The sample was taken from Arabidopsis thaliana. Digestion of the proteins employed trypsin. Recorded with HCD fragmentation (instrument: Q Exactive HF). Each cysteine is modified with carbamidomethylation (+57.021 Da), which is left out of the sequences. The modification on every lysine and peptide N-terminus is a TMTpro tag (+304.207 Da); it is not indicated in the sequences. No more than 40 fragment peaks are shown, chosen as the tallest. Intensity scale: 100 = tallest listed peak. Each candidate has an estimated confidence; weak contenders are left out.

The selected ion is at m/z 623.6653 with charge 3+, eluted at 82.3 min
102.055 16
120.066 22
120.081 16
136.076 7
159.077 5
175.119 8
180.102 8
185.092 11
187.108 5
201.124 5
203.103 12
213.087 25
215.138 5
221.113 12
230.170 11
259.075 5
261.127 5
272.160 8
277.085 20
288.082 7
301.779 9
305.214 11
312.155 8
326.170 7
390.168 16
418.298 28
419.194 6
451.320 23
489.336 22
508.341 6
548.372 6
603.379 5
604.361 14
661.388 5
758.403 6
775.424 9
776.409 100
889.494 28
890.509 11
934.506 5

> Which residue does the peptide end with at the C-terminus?
Residue: threonine (T).

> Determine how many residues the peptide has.
15 residues long.

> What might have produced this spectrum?
LAN(deam)GDIVSAIM(ox)ELTT
How sure: 0.98

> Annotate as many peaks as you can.
102.055 y1-18 | 120.066 y1 | 159.077 internal SA | 187.108 internal VS | 203.103 y2-18 | 215.138 internal LT | 221.113 y2 | 259.075 internal M(ox)E-18 | 261.127 internal IM(ox) | 272.160 internal SAI | 277.085 internal M(ox)E | 288.082 internal N(deam)GD | 305.214 cleaved tag | 390.168 internal IM(ox)E | 418.298 b1 | 419.194 internal SAIM(ox) | 489.336 b2 | 604.361 b3 | 661.388 b4 | 758.403 b5-18 | 776.409 b5 | 889.494 b6

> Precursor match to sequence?
Using the theoretical m/z of 623.6664, one obtains an error of -1.7 ppm.